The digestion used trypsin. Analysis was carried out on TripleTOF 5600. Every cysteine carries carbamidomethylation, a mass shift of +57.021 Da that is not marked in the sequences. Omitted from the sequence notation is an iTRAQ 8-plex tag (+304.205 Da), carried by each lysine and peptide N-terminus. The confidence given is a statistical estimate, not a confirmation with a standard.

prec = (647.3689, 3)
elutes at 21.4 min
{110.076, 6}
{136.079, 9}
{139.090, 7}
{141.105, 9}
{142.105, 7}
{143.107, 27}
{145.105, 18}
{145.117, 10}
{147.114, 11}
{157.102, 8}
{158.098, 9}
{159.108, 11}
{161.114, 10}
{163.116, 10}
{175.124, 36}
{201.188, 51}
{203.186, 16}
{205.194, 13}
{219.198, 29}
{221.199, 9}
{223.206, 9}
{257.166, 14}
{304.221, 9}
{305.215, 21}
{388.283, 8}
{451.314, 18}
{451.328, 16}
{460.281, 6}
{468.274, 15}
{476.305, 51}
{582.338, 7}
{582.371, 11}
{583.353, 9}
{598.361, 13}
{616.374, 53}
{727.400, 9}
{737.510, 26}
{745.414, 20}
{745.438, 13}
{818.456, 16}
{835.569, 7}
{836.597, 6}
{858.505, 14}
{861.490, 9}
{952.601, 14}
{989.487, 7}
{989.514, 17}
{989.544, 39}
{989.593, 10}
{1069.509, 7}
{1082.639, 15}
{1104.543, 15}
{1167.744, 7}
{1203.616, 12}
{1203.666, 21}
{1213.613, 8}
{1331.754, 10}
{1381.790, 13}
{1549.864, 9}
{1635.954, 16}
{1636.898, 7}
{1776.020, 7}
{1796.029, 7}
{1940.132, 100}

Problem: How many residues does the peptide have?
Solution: Residue count: 12.

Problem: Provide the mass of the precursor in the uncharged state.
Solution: 1939.085 Da, calculated as (m/z − 1.00728) × 3.

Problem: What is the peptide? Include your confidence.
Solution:
* KVDMLEGVSVVR: 0.99

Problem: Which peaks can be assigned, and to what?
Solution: 257.166 [y2-NH3], 460.281 [y4], 476.305 [b3^2], 598.361 [b5^2], 616.374 [y6], 727.400 [y7-H2O], 737.510 [b1], 745.414 [y7], 836.597 [b2], 858.505 [y8], 989.544 [y9], 1082.639 [b4], 1104.543 [y10], 1203.616 [y11], 1381.790 [b7], 1549.864 [b9-H2O], 1940.132 [prec]

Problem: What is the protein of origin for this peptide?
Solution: Large ribosomal subunit protein uL6 alpha-beta domain-containing protein (Ahy_A07g032993, A0A444YAE6), residues 127 to 138 (not unique: other genes encoding it, 1).

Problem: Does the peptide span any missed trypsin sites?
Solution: Uncut after K1; total 1.

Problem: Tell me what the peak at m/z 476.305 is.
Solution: Assignment for m/z 476.305: b3^2, i.e. the first 3 residues (KVD), charge 2+.